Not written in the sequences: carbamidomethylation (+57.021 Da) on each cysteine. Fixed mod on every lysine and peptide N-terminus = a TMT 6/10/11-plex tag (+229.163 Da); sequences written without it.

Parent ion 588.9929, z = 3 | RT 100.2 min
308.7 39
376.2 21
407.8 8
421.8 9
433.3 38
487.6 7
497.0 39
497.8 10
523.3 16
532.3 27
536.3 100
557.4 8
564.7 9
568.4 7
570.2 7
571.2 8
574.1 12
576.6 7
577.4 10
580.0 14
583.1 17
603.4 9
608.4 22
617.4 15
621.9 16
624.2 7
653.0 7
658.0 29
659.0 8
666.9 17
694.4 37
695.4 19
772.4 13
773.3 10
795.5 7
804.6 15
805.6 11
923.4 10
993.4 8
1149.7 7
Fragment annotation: 376.2 y1 +K | 523.3 y2 +F | 694.4 y4 +GN | 433.3 y6^2 +GD | 923.4 y7 +G | 1149.7 y9 +LI | 308.7 b3^2 +RDD | 421.8 b5^2 +LI | 536.3 b8^2 +GGD | 564.7 b9^2 +G | 621.9 b10^2 +N | 583.1 precursor-18^3
Best hit: RDDLIGGDGNFK 99%
Formula: C71[13C]8H127N19[15N]2O24
Calculated monoisotopic mass: 1763.9572 Da
Intensity explained: 47%
Backbone bonds with an ion: 7 of 11
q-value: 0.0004
Source protein: BMP-binding endothelial regulator protein (Bmper, Q8CJ69)
Organism: Mus musculus
Observed mass: 1763.957 Da
Order taken from the database: R1-D3, G7-D8

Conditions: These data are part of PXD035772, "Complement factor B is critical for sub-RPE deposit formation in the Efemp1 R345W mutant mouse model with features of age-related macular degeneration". Sample source (organism): Mus musculus. Proteolysis: trypsin. Instrument: Orbitrap Fusion Lumos; fragmentation: CID. Low-resolution MS/MS; allow 0.5 m/z on fragment masses.